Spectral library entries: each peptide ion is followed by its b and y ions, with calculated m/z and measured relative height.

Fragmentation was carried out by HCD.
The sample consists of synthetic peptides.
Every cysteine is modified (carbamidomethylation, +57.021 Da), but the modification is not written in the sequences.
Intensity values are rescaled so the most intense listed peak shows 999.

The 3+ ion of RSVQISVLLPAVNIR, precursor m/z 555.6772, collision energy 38
175.119	150	y1
236.137	30	b4(2+)
288.203	30	y2
335.206	140	y6(2+)
336.195	50	b6(2+)
343.209	40	b3
402.246	40	y3
471.267	120	b4
501.314	100	y4
572.352	180	y5
584.352	50	b5
669.404	999	y6
671.383	170	b6
770.452	390	b7
782.488	110	y7
883.536	290	b8
895.572	70	y8
994.641	10	y9
996.620	30	b9

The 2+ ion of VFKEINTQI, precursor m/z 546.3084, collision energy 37
132.102	659	y1
247.144	480	b2
260.160	230	y2
361.208	70	y3
366.208	60	b6(2+)
375.239	210	b3
416.732	90	b7(2+)
475.251	40	y4
504.282	999	b4
617.366	470	b5
717.378	40	y6
731.409	270	b6
832.456	100	b7
845.473	220	y7
960.515	40	b8
992.541	50	y8

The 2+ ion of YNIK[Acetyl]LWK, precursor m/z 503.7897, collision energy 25
147.113	290	y1
278.114	909	b2
333.192	320	y2
365.237	90	y5(2+)
391.198	150	b3
422.258	50	y6(2+)
446.276	280	y3
561.303	100	b4
616.382	639	y4
674.387	110	b5
729.466	999	y5
843.509	539	y6
860.466	80	b6

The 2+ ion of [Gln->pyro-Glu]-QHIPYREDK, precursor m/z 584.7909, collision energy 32
147.113	30	y1
249.098	999	b2
262.140	30	y2
362.182	250	b3
404.203	40	y6(2+)
460.745	20	y7(2+)
511.738	10	b8(2+)
547.283	10	y4
710.347	30	y5
807.400	799	y6
907.442	20	b7
920.484	70	y7
1022.469	30	b8

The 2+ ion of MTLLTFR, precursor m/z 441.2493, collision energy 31
175.119	90	y1
233.095	200	b2
322.187	50	y2
346.180	30	b3
423.235	370	y3
536.319	639	y4
649.403	999	y5
750.451	659	y6

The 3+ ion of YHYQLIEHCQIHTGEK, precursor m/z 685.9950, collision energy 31
147.113	120	y1
301.130	999	b2
333.177	110	y3
434.225	200	y4
464.193	180	b3
555.261	120	y9(2+)
571.283	130	y5
592.251	80	b4
676.325	40	y11(2+)
684.367	50	y6
686.809	100	b10(2+)
705.336	80	b5
732.867	130	y12(2+)
796.896	90	y13(2+)
812.426	90	y7
818.420	30	b6
878.428	869	y14(2+)
947.462	130	b7
955.436	50	b15(2+)
972.457	150	y8
1109.516	140	y9
1238.558	110	y10
1351.642	30	y11

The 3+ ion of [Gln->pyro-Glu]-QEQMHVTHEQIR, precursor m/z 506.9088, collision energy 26
175.119	100	y1
241.082	180	b2
288.203	40	y2
341.685	300	y5(2+)
369.140	549	b3
392.209	230	y6(2+)
416.262	180	y3
441.743	410	y7(2+)
487.711	100	b8(2+)
510.273	999	y8(2+)
545.304	430	y4
552.232	60	b9(2+)
575.793	609	y9(2+)
616.262	110	b10(2+)
637.240	190	b5
639.822	120	y10(2+)
682.363	140	y5
736.308	50	b6
783.411	160	y6
837.356	60	b7
882.479	90	y7